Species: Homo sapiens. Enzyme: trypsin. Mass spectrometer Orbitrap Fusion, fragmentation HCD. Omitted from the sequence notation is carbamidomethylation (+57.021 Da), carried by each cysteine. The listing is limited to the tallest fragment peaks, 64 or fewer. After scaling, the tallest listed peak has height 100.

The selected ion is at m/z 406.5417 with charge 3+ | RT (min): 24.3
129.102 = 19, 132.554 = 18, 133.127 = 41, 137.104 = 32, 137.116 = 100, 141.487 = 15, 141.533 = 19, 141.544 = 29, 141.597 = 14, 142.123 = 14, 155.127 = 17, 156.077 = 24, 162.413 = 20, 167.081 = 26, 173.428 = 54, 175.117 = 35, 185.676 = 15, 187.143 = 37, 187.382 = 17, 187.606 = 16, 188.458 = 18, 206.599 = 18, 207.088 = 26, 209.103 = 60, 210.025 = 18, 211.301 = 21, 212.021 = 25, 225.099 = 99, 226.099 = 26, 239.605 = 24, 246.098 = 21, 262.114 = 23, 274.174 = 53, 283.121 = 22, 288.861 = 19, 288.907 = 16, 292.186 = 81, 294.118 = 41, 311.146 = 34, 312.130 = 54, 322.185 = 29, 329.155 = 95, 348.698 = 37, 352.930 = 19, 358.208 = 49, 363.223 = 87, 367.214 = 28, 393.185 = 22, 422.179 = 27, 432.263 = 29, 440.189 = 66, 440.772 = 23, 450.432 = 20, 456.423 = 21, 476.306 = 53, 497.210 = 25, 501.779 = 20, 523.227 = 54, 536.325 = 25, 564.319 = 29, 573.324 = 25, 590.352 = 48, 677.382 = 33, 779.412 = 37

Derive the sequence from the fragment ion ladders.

Precursor: m/z 406.5417; charge: 3+; neutral mass: 1216.603 Da.

Start at 19.018 (water plus a proton) and follow the y series from the C-terminus:
y1 155.127: +136.109 = K(+8.01)
y2 292.186: +137.059 = H
y3 363.223: +71.037 = A
y4 476.306: +113.083 = L/I
y5 590.352: +114.046 = N
y6 677.382: +87.030 = S
From the final y ion to the whole peptide (MH+): 540.23 = residues not identified by this step

b ions read from the N-terminal end; the starting point is a proton (1.007):
b2 225.099: +224.092 = a gap (could be H + S, in either order)
b3 312.130: +87.031 = S
b4 440.189: +128.059 = Q

The complement of y 677.382 lies 101.05 from b 440.189: T

Together the steps give (224.092 Da)SQTSNLAHK[Label:13C(6)15N(2)], with each open stretch written as its mass. L = Leu or Ile.

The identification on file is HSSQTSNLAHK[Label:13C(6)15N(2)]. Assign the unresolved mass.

Gap 224.092 -> HS (224.091)
Its calculated mass is 1216.604 Da, and the precursor gives 1216.603.

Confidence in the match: secure
Fragment matches: 137.116 [y1-H2O] | 225.099 [b2] | 363.223 [y3] | 292.186 [y2] | 440.189 [b4] | 523.227 [b5-H2O] | 312.130 [b3] | 476.306 [y4] | 274.174 [y2-H2O] | 590.352 [y5] | 294.118 [b3-H2O] | 677.382 [y6] | 322.185 [int. LAH] | 422.179 [b4-H2O] | 207.088 [b2-H2O] | 573.324 [y5-NH3] | 262.114 [b5-H2O 2+] | 155.127 [y1]